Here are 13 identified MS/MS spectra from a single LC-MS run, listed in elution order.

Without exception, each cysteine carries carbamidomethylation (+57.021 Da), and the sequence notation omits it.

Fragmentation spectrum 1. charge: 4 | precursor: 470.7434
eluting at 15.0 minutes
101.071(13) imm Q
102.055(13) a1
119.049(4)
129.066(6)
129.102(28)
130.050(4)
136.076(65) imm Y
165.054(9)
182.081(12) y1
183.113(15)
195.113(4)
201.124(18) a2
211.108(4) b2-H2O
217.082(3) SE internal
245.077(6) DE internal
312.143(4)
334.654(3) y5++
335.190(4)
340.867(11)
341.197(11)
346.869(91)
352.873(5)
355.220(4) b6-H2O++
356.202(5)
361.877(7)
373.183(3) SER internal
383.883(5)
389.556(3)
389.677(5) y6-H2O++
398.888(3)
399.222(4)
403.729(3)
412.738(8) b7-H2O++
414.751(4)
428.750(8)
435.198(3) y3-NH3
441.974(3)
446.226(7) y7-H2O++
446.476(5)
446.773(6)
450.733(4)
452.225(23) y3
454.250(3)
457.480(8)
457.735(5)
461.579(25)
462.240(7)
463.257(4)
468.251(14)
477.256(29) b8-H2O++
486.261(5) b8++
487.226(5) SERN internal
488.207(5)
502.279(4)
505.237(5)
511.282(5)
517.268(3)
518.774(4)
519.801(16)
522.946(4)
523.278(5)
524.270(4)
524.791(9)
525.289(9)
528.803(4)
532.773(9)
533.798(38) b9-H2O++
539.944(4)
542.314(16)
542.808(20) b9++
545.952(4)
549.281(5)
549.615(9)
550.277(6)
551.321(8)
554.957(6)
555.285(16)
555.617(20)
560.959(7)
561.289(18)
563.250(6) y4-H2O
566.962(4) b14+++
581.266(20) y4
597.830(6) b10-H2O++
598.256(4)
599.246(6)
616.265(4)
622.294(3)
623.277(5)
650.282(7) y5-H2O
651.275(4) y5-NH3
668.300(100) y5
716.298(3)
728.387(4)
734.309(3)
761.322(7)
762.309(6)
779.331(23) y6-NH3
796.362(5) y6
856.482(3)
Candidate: EVKNKKDELQSERNY, 90%

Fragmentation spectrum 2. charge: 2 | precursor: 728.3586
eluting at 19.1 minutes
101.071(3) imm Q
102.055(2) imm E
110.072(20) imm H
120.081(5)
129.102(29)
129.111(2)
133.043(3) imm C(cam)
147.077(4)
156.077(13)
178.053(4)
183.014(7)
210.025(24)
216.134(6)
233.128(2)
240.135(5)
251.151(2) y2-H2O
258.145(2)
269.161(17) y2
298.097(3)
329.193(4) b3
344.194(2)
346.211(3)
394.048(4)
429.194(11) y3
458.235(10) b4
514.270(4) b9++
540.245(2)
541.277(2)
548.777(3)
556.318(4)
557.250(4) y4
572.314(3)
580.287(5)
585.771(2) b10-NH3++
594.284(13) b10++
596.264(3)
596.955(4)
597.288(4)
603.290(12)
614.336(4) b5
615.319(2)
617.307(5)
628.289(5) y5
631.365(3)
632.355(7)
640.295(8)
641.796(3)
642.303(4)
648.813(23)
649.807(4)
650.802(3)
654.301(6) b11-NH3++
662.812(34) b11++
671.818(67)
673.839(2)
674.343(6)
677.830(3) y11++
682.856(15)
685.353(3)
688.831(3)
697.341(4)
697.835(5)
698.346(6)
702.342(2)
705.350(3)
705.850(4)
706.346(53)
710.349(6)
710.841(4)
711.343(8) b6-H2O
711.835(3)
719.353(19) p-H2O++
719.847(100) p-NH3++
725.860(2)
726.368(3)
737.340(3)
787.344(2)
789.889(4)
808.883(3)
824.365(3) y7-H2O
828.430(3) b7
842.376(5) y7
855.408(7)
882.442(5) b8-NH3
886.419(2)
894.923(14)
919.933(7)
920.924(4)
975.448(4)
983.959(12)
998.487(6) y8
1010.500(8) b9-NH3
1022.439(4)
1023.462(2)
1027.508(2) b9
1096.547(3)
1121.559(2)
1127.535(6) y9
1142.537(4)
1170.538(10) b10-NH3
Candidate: TARERDVAQCHL, 99%

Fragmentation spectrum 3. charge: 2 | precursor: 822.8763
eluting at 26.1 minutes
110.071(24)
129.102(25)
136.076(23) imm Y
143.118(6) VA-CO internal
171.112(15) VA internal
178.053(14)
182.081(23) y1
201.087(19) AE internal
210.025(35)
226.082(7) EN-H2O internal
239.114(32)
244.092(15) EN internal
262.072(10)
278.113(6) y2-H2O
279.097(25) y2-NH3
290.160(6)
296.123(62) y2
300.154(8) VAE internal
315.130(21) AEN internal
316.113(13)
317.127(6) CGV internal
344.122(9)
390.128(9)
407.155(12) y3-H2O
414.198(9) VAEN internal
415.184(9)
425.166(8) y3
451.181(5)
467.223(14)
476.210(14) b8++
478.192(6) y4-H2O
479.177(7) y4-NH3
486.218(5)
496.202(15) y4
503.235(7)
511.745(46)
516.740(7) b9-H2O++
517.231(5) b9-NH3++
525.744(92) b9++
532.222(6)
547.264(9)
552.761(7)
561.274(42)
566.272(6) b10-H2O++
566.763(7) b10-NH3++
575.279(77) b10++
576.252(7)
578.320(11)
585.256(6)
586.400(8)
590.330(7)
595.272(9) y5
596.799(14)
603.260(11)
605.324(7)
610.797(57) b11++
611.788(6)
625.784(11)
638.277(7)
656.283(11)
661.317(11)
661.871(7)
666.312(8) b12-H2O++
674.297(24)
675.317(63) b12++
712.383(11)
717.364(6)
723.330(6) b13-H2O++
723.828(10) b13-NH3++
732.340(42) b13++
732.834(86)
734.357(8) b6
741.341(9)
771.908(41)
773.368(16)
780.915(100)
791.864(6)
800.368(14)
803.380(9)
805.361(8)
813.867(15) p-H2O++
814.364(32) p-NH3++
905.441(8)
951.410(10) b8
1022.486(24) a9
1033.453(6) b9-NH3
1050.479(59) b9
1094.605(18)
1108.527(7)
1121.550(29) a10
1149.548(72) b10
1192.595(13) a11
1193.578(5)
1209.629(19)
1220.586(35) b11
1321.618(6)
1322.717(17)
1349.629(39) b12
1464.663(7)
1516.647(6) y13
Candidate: KTRCTSCGVVAENY, 99%

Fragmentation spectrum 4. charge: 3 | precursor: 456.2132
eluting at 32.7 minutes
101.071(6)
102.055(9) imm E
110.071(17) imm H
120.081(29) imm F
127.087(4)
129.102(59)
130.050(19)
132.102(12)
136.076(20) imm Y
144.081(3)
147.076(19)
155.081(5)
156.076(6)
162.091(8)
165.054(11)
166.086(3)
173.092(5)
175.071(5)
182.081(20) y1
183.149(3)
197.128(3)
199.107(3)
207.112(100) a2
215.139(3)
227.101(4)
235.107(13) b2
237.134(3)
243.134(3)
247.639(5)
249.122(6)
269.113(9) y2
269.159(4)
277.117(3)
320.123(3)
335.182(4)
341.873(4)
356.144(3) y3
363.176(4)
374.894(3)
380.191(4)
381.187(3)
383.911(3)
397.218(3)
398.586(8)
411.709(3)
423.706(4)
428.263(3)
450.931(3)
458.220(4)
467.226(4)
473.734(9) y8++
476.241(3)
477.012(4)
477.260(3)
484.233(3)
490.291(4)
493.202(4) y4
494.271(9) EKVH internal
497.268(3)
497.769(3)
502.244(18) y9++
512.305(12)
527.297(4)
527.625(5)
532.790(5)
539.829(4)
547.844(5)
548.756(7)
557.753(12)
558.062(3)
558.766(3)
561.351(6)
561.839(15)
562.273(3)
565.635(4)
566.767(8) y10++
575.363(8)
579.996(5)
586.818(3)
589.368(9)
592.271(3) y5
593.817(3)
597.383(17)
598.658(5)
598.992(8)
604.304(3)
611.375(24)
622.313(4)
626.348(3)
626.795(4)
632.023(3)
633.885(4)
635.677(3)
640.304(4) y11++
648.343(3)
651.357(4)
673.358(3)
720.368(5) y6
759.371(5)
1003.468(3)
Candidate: SFEGPEKVHSSY, 99%

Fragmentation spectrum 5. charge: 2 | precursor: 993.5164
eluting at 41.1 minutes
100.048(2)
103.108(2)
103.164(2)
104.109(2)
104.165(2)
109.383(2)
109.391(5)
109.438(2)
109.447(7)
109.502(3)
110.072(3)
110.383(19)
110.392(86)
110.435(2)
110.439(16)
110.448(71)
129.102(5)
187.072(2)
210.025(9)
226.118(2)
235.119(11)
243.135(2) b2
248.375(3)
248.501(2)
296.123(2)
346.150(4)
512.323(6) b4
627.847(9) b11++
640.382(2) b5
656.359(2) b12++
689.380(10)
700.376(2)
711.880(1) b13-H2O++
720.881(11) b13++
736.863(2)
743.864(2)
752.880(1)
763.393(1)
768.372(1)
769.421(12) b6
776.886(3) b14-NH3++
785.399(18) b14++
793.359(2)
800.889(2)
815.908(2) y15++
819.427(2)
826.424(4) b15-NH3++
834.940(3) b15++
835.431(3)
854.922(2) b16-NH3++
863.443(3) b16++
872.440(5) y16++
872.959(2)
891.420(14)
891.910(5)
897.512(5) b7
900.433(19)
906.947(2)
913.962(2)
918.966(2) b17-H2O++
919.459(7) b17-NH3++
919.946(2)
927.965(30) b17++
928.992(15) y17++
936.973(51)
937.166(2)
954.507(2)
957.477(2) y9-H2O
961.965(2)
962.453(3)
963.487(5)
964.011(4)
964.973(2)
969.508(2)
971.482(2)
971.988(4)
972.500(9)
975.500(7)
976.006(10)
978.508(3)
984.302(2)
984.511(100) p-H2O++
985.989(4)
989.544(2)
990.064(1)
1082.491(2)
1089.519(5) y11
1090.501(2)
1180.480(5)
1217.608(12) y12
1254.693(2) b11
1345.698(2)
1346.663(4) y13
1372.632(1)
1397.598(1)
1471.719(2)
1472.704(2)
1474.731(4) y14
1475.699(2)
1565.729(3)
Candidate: EILRQEKGGSRGEEVGEL, 99%

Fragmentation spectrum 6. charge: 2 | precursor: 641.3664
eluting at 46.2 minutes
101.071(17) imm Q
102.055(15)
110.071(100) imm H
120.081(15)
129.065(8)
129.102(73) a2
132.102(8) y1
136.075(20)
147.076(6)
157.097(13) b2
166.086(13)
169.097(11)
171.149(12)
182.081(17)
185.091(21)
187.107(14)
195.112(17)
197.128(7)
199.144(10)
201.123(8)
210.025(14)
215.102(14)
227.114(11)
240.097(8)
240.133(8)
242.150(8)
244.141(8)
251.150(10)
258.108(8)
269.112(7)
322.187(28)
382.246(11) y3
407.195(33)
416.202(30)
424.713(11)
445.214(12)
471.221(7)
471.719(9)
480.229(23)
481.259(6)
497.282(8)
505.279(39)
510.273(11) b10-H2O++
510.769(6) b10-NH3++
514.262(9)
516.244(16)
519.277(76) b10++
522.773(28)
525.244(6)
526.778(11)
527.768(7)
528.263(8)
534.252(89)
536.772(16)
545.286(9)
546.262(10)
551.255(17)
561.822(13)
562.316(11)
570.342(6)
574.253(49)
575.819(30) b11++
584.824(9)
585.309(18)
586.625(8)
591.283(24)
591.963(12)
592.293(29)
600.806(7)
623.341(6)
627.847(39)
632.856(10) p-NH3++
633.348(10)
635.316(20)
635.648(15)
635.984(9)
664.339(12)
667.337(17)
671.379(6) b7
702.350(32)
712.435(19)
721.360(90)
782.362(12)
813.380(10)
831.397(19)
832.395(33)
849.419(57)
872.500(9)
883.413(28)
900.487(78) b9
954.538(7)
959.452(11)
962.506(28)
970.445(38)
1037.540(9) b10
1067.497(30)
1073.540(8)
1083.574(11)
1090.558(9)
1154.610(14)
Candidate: GVSRAVTTQHLL, 95%
Looks chimeric with: VDPSTDERLSY, charge 2, m/z 641.30; its peaks: 182.081 is y1, 215.102 is b2, 269.112 is y2, 667.337 is y5, 782.362 is y6, 883.413 is y7, 970.445 is y8, 1067.497 is y9

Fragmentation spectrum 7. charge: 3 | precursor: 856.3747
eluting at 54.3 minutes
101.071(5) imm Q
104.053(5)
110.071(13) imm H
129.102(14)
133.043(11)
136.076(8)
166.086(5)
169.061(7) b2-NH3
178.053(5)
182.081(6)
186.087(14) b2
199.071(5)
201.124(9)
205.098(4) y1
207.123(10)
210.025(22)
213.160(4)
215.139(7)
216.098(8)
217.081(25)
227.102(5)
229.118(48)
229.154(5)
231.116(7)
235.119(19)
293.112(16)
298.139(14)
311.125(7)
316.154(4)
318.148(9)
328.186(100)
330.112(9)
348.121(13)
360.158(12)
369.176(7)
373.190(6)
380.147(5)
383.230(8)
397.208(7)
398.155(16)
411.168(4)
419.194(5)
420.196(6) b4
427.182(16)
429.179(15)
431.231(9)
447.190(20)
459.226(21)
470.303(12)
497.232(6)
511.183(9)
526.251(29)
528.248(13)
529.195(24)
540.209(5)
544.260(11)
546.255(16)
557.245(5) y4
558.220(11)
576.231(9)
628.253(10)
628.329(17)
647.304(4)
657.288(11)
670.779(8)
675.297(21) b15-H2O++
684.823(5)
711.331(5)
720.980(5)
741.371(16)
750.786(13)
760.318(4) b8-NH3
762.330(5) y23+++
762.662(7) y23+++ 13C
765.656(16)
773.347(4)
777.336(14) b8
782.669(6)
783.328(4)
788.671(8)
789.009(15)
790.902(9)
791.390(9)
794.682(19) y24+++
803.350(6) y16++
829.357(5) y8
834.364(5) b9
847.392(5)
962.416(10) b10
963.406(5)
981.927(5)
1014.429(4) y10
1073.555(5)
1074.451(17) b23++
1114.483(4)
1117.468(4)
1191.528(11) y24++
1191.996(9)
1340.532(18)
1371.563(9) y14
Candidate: GQPHGGGWGQPHGGGWGQGGGTHSQW, 90%

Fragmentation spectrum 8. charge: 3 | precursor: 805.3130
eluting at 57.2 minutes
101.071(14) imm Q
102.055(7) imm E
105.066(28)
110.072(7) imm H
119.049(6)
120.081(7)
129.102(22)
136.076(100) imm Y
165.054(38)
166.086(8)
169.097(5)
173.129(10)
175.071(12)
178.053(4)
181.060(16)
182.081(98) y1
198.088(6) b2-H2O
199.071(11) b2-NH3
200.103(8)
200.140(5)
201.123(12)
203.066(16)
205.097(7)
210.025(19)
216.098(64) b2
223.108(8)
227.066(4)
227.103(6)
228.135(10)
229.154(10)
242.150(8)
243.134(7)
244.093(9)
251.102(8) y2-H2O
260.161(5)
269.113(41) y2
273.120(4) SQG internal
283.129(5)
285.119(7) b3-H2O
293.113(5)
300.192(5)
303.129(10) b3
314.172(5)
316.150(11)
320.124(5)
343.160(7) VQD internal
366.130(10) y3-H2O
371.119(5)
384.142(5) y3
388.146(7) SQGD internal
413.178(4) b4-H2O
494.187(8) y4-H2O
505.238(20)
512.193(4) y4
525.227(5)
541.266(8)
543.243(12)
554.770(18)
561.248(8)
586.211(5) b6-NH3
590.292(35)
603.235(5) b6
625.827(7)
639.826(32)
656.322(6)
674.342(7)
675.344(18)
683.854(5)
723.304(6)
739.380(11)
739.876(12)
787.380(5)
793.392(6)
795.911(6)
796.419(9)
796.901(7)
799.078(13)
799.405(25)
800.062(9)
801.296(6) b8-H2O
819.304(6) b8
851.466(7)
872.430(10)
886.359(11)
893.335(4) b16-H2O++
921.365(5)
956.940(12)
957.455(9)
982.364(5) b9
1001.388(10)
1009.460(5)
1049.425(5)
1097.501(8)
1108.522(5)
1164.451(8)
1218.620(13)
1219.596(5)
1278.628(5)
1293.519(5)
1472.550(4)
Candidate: SQSQGDSEYYDYGHGEVQDSY, 90%

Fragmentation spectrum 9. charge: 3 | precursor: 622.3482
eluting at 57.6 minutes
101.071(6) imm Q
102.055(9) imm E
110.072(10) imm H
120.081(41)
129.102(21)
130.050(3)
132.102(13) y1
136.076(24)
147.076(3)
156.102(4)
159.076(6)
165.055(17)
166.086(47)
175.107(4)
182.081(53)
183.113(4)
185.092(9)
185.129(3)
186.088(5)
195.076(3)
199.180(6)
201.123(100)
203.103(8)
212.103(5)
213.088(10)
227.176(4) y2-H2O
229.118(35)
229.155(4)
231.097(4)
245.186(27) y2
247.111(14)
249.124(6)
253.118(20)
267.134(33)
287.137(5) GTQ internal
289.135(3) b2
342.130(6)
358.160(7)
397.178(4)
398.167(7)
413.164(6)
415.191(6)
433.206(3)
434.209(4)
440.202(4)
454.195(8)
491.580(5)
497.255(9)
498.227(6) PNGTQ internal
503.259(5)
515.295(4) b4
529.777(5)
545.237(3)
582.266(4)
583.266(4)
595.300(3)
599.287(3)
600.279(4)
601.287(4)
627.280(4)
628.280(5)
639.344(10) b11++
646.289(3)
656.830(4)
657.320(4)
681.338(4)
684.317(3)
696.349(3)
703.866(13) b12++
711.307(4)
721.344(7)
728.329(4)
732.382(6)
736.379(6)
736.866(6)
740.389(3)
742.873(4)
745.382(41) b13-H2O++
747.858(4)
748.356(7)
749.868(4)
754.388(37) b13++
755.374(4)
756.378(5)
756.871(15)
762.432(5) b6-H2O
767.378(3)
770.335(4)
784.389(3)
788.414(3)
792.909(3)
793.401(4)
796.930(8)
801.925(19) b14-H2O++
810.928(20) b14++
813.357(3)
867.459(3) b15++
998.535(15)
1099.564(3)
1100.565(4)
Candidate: KCIIKHPNGTQETILL, 90%

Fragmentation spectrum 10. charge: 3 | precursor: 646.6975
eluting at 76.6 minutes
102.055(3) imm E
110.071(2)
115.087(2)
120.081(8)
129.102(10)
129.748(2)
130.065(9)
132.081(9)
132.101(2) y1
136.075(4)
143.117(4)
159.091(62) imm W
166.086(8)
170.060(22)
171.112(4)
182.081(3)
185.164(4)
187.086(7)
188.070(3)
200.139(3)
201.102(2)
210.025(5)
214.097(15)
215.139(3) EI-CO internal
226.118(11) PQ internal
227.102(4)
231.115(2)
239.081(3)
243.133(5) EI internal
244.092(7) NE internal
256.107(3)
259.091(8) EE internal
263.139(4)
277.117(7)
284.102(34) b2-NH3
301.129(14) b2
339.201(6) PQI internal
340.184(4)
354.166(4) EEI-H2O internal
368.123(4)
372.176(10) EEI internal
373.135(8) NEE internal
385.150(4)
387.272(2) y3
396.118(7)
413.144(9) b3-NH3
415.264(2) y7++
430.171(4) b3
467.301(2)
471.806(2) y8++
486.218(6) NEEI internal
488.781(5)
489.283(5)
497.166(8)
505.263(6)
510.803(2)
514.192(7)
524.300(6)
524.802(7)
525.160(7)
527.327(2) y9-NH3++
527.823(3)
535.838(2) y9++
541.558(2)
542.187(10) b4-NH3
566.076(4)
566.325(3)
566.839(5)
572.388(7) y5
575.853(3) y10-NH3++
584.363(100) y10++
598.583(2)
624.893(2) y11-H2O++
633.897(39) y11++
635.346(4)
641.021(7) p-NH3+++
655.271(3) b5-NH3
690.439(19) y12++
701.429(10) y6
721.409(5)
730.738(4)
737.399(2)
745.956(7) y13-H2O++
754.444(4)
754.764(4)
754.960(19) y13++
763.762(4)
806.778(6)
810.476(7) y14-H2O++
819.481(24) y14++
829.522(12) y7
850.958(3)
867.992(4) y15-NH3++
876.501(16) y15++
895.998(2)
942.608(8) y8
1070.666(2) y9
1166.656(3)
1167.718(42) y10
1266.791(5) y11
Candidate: WNEEIVPQIKEGKRVL, 99%

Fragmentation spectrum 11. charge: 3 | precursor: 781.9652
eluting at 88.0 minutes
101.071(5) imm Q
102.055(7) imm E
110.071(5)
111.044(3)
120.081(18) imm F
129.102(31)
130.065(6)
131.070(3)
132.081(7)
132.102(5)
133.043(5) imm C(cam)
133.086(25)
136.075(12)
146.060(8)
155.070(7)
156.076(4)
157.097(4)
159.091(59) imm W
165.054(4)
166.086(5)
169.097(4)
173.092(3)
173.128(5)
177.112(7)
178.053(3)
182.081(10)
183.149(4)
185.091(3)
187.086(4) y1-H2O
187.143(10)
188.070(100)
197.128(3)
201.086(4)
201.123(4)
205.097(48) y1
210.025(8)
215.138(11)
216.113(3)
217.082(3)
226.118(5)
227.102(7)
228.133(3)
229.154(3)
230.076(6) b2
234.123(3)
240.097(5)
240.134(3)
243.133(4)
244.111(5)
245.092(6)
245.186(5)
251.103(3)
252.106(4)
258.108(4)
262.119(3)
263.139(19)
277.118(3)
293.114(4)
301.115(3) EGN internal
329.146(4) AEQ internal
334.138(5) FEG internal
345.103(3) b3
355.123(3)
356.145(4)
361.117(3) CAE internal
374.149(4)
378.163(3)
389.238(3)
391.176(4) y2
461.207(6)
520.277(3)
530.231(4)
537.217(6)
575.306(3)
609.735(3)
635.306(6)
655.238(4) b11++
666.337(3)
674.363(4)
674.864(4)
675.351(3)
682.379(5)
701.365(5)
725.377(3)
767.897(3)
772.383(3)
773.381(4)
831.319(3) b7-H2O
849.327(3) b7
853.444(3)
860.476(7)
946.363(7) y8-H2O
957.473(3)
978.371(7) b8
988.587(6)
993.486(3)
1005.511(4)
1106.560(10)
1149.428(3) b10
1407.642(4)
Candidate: DNDNDKFEGNCAEQDGSGWW, 90%

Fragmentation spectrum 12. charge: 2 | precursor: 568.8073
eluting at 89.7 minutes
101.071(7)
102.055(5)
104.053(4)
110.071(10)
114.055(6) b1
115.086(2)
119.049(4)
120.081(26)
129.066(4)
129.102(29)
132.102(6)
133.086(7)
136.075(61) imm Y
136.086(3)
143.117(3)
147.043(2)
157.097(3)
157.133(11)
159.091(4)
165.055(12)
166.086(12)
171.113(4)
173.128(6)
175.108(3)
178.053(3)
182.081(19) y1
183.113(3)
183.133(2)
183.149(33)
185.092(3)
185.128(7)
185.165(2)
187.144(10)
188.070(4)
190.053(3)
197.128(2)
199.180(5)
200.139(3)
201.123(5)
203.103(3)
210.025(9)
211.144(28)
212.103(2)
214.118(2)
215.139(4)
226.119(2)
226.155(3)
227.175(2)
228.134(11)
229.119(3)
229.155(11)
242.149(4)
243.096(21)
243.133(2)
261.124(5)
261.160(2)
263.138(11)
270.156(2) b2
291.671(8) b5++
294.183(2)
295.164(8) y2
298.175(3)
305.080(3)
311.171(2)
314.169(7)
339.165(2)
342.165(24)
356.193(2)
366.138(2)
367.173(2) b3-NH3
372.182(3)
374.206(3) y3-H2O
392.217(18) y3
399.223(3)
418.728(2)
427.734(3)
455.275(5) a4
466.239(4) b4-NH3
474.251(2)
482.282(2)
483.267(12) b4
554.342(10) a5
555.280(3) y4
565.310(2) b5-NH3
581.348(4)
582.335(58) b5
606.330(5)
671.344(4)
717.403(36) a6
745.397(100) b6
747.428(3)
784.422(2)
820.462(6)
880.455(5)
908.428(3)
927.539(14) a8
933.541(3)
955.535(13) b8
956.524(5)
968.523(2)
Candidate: [Acetyl]-ARNVVYPLY, 99%

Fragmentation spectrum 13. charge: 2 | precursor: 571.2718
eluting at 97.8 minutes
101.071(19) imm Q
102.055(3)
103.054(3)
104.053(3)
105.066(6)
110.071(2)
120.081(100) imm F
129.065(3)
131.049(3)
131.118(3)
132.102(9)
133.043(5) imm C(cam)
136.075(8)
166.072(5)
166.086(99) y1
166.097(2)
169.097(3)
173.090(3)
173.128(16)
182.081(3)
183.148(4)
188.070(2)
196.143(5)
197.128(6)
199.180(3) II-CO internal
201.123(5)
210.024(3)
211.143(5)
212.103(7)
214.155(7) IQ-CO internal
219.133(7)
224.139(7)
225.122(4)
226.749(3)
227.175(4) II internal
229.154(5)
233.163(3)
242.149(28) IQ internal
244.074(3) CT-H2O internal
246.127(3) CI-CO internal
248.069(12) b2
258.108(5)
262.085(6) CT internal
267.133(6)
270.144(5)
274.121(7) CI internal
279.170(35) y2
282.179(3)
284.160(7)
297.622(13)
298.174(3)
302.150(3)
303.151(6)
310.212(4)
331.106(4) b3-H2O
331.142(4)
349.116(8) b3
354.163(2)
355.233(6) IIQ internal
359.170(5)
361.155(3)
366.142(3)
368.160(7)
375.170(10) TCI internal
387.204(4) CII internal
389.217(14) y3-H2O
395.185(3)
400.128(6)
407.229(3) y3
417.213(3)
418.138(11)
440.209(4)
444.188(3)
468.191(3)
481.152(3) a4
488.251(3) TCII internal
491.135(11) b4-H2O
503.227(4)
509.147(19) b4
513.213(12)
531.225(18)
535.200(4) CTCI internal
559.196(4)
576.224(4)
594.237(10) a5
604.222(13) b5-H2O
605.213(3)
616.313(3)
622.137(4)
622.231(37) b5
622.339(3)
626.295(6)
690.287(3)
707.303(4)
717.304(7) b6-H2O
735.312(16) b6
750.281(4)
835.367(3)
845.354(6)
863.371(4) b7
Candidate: SCTCIIQLF, 99%

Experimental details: Sample source (organism): Homo sapiens. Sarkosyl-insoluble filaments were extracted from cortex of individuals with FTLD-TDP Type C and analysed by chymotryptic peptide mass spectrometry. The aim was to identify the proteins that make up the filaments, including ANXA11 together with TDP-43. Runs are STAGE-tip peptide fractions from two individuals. The protease here was chymotrypsin. Spectra were recorded on Q Exactive Plus using HCD fragmentation.